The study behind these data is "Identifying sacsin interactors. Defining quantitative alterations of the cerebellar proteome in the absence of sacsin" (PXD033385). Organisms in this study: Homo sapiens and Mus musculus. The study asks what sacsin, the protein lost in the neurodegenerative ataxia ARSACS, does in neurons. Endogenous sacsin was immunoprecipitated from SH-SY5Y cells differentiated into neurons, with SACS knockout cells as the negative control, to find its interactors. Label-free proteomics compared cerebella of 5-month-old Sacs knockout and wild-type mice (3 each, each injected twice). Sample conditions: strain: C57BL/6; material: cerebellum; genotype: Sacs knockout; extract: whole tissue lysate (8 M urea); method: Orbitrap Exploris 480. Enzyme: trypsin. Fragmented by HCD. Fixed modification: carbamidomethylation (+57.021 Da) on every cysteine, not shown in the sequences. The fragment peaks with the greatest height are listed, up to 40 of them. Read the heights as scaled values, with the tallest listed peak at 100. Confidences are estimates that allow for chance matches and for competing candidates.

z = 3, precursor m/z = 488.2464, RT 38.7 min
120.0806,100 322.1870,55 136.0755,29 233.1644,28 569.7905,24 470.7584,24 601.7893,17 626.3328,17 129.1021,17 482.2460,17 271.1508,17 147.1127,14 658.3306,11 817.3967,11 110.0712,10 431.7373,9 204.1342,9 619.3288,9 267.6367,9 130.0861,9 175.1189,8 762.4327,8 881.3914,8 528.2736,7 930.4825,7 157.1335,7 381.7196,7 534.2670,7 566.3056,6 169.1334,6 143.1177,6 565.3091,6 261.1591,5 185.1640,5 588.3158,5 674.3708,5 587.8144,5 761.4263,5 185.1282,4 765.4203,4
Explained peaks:
175.1189 → y(1)+
322.1870 → y(2)+
534.2670 → y(4)+
267.6367 → y(4)++
470.7584 → y(7)++
528.2736 → y(8)++
601.7893 → y(9)++
658.3306 → y(10)++
261.1591 → b(2)+
569.7905 → y(9)-CH4SO++
626.3328 → y(10)-CH4SO++
233.1644 → a(2)+
482.2460 → prec-H2O+++
110.0712 → H immonium
120.0806 → F immonium
ID: FLM(ox)DLRHPDFR, probability 99%
Mods: oxidation on M3
Monoisotopic mass: 1461.7187 Da
Precursor mass error: -0.9 ppm
Matched intensity: 61%
Cleavages seen: 7 of 10
Protein: Isoform 2 of Syntaxin-binding protein 1 (STXBP1, P61764-2)
Location: 578-588
Observed mass: 1461.717 Da